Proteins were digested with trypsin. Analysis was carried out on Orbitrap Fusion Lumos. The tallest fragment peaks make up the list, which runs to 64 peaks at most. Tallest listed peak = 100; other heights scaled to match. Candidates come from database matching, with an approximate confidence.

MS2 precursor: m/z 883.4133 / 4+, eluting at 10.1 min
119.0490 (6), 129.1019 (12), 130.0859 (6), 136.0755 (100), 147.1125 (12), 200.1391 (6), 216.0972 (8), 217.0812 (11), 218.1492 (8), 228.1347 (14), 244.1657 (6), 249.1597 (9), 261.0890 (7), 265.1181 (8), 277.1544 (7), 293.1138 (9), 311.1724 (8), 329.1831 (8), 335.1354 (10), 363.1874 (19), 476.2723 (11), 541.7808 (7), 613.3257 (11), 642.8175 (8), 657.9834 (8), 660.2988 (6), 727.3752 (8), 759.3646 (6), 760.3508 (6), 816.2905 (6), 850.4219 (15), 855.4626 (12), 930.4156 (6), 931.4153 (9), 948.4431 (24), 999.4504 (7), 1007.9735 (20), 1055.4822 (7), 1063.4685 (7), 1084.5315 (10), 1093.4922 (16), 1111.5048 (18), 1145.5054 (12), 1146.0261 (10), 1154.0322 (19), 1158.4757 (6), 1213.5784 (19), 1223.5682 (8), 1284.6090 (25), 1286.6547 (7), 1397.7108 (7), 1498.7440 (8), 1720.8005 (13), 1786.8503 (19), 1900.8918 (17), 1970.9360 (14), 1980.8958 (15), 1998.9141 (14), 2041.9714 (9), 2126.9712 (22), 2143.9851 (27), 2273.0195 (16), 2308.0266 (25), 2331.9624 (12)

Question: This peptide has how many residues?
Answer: A total of 31 residues.

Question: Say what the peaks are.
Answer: y(1) +K at 147.1125, y(3) +SE at 363.1874, y(4) +L at 476.2723, y(5) +H at 613.3257, y(6) +N at 727.3752, y(7) +K at 855.4626, y(9) +ND at 1084.5315, y(10) +E at 1213.5784, y(11) +A at 1284.6090, y(11)²⁺ at 642.8175, y(12) +I at 1397.7108, y(13) +T at 1498.7440, y(15)²⁺ +NS at 850.4219, y(16) +S at 1786.8503, y(17) +N at 1900.8918, y(18)²⁺ +N at 1007.9735, y(19) +E at 2143.9851, y(20)²⁺ +Y at 1154.0322, b(2) +IN at 228.1347, b(3) +T at 329.1831, b(9) at 948.4431, b(10) +Y at 1111.5048, y(1)-H2O at 129.1019, y(1)-NH3 at 130.0859, y(18)-NH3²⁺ at 999.4504, y(19)-NH3 at 2126.9712, y(20)-NH3²⁺ at 1145.5054, b(3)-H2O at 311.1724, b(6)-H2O at 660.2988, b(7)-H2O at 759.3646, b(7)-NH3 at 760.3508, b(9)-H2O at 930.4156, b(9)-NH3 at 931.4153, b(10)-H2O at 1093.4922, a(2) at 200.1391, int. NT at 216.0972, int. SE at 217.0812, int. YL-CO at 249.1597, int. YE-CO at 265.1181, int. YL at 277.1544, int. YE at 293.1138, int. GNY at 335.1354, immonium Y at 136.0755

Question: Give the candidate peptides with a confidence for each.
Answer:
  INTADYVGNYLYENNSNSTIAENDKNHLSEK, probability 0.99